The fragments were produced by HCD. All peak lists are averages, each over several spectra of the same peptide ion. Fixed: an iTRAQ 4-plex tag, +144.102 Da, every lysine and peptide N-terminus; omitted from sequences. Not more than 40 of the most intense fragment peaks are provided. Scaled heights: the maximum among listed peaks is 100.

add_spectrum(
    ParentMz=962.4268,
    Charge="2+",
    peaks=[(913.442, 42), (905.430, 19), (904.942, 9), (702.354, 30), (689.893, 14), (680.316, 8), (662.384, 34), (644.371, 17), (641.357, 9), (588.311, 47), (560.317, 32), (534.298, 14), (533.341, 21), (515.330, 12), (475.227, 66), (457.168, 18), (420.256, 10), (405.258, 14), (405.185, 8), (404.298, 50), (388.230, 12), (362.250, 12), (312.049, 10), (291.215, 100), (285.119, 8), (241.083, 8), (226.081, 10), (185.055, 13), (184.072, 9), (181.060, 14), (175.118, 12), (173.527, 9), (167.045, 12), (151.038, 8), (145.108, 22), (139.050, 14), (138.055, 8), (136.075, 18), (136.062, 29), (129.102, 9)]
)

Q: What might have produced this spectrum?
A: SENINYDS(ph)DEELK
Confidence: 90%
Close rivals: SENINY(ph)DSDEELK 5%
Too few site-determining ions to place the modification firmly.

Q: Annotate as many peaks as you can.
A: 136.075 -> Y immonium | 145.108 -> intact tag | 291.215 -> y(1) | 404.298 -> y(2) | 475.227 -> b(3) | 515.330 -> y(3)-18 | 533.341 -> y(3) | 560.317 -> a(4) | 588.311 -> b(4) | 644.371 -> y(4)-18 | 662.384 -> y(4) | 702.354 -> b(5) | 913.442 -> p-98^2

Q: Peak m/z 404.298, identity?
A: It is y(2) at m/z 404.298: the last 2 residues (LK), charge 1+.

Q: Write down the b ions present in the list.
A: b3, b4 and b5.

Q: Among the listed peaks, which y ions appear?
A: y1, y2, y3 and y4.